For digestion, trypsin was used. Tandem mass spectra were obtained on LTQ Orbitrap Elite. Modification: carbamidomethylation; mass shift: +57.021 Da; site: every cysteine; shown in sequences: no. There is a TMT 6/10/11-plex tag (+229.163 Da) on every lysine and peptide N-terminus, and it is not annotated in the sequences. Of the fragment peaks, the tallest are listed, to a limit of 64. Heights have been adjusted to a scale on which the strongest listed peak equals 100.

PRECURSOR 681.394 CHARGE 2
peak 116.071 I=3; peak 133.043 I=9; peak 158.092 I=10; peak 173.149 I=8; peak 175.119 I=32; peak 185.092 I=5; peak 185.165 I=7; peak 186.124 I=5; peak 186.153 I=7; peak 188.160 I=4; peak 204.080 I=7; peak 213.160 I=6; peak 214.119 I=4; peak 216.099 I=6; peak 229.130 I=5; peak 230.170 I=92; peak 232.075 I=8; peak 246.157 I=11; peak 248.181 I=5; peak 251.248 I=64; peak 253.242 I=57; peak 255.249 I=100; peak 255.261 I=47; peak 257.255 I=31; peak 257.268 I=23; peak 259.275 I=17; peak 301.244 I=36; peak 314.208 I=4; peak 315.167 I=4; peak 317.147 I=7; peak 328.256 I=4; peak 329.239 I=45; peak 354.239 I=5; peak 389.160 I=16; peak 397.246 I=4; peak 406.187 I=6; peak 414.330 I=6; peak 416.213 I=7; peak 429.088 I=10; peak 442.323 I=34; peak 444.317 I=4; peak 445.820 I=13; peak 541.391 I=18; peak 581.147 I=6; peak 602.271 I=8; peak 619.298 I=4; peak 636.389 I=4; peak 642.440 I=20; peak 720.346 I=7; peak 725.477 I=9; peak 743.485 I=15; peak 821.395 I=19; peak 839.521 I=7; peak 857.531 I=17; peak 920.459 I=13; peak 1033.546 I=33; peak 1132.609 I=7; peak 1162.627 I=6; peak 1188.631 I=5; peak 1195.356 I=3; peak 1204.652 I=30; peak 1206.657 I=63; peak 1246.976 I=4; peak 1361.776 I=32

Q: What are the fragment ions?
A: 133.04 -> imm C(cam), 158.09 -> y1-17, 175.12 -> y1, 229.13 -> y2-17, 230.17 -> intact tag, 246.16 -> y2, 301.24 -> a1, 314.21 -> int LVT, 315.17 -> int TNV, 317.15 -> int TTN, 329.24 -> b1, 389.16 -> y3-17, 406.19 -> y3, 414.33 -> a2, 416.21 -> int VTTN, 442.32 -> b2, 541.39 -> b3, 602.27 -> y5-17, 619.30 -> y5, 642.44 -> b4, 720.35 -> y6, 725.48 -> b5-18, 743.49 -> b5, 821.40 -> y7, 839.52 -> b6-18, 857.53 -> b6, 920.46 -> y8, 1033.55 -> y9, 1361.78 -> precursor

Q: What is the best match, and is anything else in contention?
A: VLVTTNVCAR, very strong, 99%

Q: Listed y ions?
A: y1, y2, y3, y5, y6, y7, y8 and y9.

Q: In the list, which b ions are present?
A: b1, b2, b3, b4, b5 and b6.

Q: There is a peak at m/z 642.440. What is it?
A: m/z 642.440 is labelled b4, which refers to the first 4 residues (VLVT), charge 1+.